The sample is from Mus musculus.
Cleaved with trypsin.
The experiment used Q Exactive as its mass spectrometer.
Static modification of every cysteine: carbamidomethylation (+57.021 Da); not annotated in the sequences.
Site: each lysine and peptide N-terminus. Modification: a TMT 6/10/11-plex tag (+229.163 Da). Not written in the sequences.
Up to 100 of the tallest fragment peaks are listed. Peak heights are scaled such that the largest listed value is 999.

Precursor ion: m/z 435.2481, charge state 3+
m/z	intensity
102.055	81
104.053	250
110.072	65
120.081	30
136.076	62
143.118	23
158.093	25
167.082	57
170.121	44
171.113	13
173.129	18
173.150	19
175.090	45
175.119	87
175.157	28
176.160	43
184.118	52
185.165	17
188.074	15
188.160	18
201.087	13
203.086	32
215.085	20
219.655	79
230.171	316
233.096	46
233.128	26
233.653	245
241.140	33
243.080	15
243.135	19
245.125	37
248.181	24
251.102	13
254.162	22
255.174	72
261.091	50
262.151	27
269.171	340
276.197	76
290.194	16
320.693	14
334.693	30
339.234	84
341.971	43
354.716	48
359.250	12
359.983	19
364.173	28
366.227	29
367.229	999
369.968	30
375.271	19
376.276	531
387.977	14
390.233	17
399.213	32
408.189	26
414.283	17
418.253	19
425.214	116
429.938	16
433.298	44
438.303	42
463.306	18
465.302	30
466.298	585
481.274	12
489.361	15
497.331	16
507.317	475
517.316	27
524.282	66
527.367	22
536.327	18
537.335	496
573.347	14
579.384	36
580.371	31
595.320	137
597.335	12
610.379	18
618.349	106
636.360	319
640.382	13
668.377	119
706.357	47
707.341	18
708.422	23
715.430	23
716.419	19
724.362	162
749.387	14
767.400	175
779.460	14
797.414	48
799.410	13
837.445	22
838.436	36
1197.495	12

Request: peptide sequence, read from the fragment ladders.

The precursor's neutral mass is 1302.722 Da, given m/z 435.2481 and charge 3+.

We read the y series from the C-terminus, starting from water plus a proton (19.018):
y1 376.276: +357.258 = K(+229.16)
y2 507.317: +131.041 = M
y3 636.360: +129.043 = E
y4 767.400: +131.040 = M
y5 838.436: +71.036 = A
Going from the last y ion to the whole peptide (MH+): 465.29 = a gap, perhaps H + V, after taking off the terminal +229.16

b series (read from the N-terminus; start 1.007, a proton):
b1 367.229: +366.222 = H with the terminal +229.16
b2 466.298: +99.069 = V
b3 537.335: +71.037 = A
b4 668.377: +131.042 = M
b5 797.414: +129.037 = E
Mass difference, last b ion to MH+ minus H2O: 488.31 = a gap, perhaps K(+229.16) + M

We match the spectrum to HVAMEMK, calculated mass 1302.719 Da.

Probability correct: 0.99
Ion assignments: {"376.28": "y1", "507.32": "y2", "254.16": "y2^2", "636.36": "y3", "767.40": "y4", "838.44": "y5", "367.23": "b1", "184.12": "b1^2", "466.30": "b2", "233.65": "b2^2", "537.34": "b3", "269.17": "b3^2", "668.38": "b4", "334.69": "b4^2", "797.41": "b5", "399.21": "b5^2", "359.25": "y1-NH3", "618.35": "y3-H2O", "749.39": "y4-H2O", "339.23": "a1", "438.30": "a2", "640.38": "a4", "143.12": "internal VA-CO", "171.11": "internal VA", "175.09": "internal AM-CO", "203.09": "internal AM", "233.10": "internal ME-CO", "243.08": "internal ME-H2O", "261.09": "internal ME", "102.06": "immonium E", "104.05": "immonium M", "110.07": "immonium H", "230.17": "cleaved tag"}